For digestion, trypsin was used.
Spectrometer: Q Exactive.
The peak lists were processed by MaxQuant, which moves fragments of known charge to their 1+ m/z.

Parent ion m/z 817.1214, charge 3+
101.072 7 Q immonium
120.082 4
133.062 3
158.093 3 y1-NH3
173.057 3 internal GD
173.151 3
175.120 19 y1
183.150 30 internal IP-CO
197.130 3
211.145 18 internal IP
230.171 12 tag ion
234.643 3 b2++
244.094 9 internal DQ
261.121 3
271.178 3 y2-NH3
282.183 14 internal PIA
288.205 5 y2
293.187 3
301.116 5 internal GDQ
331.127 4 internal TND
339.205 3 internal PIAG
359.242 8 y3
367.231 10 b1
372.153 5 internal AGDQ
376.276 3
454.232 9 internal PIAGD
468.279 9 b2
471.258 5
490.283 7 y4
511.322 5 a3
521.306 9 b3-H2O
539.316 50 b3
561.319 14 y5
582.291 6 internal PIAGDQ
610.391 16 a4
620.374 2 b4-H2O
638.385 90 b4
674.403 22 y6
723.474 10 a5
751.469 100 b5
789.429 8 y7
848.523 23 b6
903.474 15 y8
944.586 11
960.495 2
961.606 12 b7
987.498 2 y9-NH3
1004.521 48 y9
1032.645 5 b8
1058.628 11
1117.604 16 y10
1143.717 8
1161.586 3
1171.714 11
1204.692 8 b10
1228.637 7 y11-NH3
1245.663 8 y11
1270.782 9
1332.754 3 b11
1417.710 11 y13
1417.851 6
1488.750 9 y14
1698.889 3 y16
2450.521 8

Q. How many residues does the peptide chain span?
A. Residues: 21.

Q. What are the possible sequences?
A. (tmt)-HTAVIPIAGDQITNDIAMALR
Chance of being right: 99%
Also possible: none found

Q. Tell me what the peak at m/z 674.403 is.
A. m/z 674.403 is identified as y6, representing the last 6 residues (IAMALR), charge 1+.